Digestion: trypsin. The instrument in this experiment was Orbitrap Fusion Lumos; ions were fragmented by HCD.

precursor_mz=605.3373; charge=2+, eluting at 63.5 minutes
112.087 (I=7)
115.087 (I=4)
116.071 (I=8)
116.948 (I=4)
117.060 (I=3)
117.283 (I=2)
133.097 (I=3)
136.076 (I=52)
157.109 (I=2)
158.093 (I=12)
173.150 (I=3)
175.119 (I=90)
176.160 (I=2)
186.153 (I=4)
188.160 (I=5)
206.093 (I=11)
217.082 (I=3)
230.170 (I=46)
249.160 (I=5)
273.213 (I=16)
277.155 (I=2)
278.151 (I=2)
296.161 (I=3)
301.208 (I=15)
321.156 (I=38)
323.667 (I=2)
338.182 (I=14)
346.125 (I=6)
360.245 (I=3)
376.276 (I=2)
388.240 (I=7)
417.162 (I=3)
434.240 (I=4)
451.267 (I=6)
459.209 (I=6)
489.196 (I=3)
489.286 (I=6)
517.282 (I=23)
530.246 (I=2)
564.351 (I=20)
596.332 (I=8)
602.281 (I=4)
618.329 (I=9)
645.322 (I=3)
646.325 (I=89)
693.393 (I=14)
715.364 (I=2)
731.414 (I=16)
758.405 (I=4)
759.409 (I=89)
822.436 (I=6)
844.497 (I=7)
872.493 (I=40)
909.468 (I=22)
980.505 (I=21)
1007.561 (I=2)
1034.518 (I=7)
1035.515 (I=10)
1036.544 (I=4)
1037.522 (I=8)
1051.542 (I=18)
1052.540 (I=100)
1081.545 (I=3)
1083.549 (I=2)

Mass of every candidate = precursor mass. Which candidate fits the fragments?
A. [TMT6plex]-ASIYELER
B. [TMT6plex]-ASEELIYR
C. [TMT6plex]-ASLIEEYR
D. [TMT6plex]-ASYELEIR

The answer is B. b and y ions with a match: 6 for A, 13 for B, 8 for C and 6 for D.

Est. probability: 99%
Fragment matches: y1 175.119 | y2 338.182 | y3 451.267 | y4 564.351 | y5 693.393 | y6 822.436 | y7 909.468 | b1 301.208 | b2 388.240 | b3 517.282 | b4 646.325 | b5 759.409 | b6 872.493 | y1-H2O 157.109 | y1-NH3 158.093 | y2-NH3 321.156 | y3-NH3 434.240 | a1 273.213 | a2 360.245 | a3 489.286 | a4 618.329 | a5 731.414 | a6 844.497 | p-H2O++ 596.332 | int SE 217.082 | int IY-CO 249.160 | int IY 277.155 | int SEE 346.125 | int SEEL 459.209 | imm R-NH3 112.087 | imm Y 136.076 | whole tag 230.170